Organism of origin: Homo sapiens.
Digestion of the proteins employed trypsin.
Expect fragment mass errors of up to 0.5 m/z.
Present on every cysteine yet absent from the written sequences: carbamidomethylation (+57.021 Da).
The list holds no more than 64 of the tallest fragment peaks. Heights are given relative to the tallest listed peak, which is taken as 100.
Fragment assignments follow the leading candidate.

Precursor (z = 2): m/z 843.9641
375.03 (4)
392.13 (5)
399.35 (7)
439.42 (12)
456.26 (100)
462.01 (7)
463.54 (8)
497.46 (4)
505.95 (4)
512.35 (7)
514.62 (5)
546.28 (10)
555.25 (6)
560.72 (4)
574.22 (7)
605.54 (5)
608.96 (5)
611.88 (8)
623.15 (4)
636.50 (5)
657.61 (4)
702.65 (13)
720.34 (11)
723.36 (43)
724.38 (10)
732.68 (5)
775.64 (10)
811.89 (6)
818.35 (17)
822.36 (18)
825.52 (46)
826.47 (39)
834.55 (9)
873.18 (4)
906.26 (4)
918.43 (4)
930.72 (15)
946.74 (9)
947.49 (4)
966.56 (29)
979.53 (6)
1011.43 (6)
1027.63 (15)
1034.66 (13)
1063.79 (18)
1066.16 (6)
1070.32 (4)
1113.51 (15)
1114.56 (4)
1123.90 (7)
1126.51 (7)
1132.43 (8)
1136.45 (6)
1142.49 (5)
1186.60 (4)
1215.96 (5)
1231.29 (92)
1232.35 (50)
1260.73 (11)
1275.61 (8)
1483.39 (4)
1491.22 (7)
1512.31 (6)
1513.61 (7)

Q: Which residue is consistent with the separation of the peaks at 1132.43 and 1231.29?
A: That is a gap of 98.86, so it matches valine (V) (residue mass 99.07).

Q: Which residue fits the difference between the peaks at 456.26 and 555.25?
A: Spacing 98.99 -> valine (V), residue mass 99.07.

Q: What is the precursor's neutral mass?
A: Using (m/z − 1.00728) × 2, the mass is 1685.914 Da.

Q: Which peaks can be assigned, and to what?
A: y4+ 456.26, y5+ 555.25, y7+ 723.36, y9+ 966.56, y10+ 1113.51, y11+ 1260.73, y12++ 702.65, b5+ 574.22, b10+ 1132.43, b11+ 1231.29, b7-H2O+ 818.35, b8-NH3+ 947.49, a5+ 546.28, y7+ M+1 724.38, b11+ M+1 1232.35

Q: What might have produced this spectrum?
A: LGLE[Methyl]FFDQPAVPLAR [85%]; alternatively other [15%]

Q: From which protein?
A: DNA-3-methyladenine glycosylase (MPG, P29372), residues 86 to 100.